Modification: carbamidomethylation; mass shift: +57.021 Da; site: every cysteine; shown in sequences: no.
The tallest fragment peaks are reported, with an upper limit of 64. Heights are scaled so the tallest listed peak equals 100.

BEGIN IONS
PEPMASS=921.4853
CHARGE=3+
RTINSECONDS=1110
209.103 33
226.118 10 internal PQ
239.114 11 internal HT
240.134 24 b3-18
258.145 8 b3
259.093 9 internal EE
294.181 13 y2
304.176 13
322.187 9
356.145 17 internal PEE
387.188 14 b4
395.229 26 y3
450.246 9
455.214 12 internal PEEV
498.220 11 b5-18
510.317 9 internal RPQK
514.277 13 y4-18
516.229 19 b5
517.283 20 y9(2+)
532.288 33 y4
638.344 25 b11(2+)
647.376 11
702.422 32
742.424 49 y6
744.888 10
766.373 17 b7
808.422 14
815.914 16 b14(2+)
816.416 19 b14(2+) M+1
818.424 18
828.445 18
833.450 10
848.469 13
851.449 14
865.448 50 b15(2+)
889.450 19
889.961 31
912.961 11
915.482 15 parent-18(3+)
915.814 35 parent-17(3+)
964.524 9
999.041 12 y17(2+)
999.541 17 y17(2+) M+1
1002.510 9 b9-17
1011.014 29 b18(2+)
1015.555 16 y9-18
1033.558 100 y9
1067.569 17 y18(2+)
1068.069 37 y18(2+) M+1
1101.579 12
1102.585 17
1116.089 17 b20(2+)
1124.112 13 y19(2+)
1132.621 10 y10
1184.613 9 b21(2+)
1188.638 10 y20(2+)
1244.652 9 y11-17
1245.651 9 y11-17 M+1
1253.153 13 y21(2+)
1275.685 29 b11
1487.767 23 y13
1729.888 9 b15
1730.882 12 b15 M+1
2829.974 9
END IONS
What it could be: {"GSIEEIHRPQKPEEVPGHPIHTFK": "99%"}
Mods: none | Monoisotopic mass: 2761.4300 Da | Precursor error: +1.5 ppm | Share of listed intensity explained: 74% | Bond coverage: 12 of 23 | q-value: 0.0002 | From protein: DUF438 domain-containing protein (Cthe_1509, A3DFK8) | Location: 77-100 | Protein's organism: Acetivibrio thermocellus

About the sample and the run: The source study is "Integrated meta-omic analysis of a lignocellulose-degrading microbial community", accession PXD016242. Conditions of this sample: organism: SEM1b microbial consortium (Ruminiclostridium thermocellum, Coprothermobacter proteolyticus, Methanothermobacter thermautotrophicus and others); material: cells from culture; medium: spruce cellulose medium; time: 23 h. The protein sample was treated with trypsin for digestion. Setup: Q Exactive, HCD.